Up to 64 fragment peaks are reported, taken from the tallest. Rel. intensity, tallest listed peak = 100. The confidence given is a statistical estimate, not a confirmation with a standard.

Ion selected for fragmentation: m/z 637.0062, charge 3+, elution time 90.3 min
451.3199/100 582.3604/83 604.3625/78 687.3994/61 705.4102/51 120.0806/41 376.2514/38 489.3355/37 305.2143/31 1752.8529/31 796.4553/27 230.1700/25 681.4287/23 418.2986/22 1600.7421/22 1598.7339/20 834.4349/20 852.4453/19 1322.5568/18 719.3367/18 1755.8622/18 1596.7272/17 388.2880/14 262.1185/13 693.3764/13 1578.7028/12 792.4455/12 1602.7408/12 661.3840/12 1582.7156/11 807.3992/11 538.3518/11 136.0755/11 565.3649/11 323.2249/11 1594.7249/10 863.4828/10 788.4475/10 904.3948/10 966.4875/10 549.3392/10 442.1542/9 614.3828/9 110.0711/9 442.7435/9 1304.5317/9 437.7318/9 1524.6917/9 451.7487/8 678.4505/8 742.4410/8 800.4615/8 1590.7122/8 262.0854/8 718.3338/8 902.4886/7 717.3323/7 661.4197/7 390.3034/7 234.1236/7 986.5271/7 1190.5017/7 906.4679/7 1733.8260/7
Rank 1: [+304.2071]-ALDTM[+15.9949]NFDVMK[+304.2071], probability 0.99
Modifications: a TMTpro tag on the N-terminus, oxidation on M5 and a TMTpro tag on K11
Molecular formula: C71[13C]14H139N15[15N]4O25S2
Bonds covered: 10 of 10
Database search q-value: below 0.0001
Protein match: Polyadenylate-binding protein (Pabpc4, Q6PHQ9)
Organism: Mus musculus
Observed mass: 1907.997 Da
Order not fixed by the main ion series: none
Fragment matches:
451.3199: y1+
582.3604: y2+
604.3625: b3+
687.3994: b4-H2O+
705.4102: b4+
120.0806: immonium F
376.2514: b1+
489.3355: b2+
305.2143: whole tag
796.4553: y4+
681.4287: y3+
834.4349: b5-H2O+
852.4453: b5+
262.1185: int(NF)
788.4475: b5-CH4SO+
966.4875: b6+
262.0854: int(M[+15.9949]N)
902.4886: b6-CH4SO+
234.1236: int(NF-CO)

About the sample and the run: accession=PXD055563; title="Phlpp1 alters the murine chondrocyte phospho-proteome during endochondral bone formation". The sample comes from Mus musculus. Digestion of the proteins employed trypsin. Recorded on Orbitrap Fusion Lumos.